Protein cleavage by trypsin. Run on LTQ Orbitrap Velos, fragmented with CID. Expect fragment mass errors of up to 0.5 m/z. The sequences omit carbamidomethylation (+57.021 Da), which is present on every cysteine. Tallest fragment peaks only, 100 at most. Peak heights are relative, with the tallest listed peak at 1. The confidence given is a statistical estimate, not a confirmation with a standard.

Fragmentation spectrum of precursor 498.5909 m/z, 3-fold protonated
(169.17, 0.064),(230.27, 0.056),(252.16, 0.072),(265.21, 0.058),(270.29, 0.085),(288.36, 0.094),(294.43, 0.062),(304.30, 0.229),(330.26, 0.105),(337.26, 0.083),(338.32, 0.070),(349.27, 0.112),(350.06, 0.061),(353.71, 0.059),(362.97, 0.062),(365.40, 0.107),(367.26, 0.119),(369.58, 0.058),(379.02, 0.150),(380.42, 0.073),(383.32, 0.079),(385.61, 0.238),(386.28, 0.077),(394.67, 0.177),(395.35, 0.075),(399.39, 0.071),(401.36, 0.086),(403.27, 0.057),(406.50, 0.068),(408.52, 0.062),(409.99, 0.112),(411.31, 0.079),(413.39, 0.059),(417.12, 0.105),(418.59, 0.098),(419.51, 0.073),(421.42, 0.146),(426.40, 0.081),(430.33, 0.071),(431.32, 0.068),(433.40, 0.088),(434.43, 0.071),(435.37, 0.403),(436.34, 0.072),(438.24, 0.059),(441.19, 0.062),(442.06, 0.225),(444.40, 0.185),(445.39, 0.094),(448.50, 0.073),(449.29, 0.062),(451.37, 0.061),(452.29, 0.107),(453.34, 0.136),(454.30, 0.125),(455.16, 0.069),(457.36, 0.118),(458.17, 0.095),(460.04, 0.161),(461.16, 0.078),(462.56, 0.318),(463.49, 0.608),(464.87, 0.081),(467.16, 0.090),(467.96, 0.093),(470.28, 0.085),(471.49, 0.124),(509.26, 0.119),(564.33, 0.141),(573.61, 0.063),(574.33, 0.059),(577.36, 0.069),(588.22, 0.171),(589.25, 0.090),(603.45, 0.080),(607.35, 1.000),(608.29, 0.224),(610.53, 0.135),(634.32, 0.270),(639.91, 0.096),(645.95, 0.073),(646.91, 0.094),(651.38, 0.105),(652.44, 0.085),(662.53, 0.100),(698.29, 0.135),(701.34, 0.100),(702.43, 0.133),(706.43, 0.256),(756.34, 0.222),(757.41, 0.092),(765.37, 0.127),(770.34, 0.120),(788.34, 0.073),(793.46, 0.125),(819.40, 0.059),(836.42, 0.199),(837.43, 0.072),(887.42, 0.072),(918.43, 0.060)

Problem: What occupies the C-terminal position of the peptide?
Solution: Lysine, symbol K.

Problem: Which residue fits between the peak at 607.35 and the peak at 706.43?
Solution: The two peaks differ by 99.08; this matches valine (V), residue mass 99.07.

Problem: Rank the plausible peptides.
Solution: THTTM(+15.99)ISVPVTYK
Probability: 98%

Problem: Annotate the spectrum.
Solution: y_5 607.35, b_8-H2O++ 435.37, y_6 706.43, y_5 isotope 608.29, b_8++ 444.40, b_7++ 394.67, b_5 588.22, y_7 793.46, b_6 701.34, y_3 411.31, b_7 788.34, b_8 887.42, b_4 441.19, y_6++ 353.71

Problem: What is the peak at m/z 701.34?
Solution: That peak, m/z 701.34, is b_6: the first 6 residues (THTTMI), charge 1+.

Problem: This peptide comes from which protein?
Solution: Choline / betaine / carnitine ABC transporter-substrate binding protein (cbcX, Q88R38), residues 58 to 70.

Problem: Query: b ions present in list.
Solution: b4, b5, b6, b7 and b8.

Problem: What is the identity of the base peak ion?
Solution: The ion at m/z 607.35 is y_5, corresponding to the last 5 residues (PVTYK), charge 1+.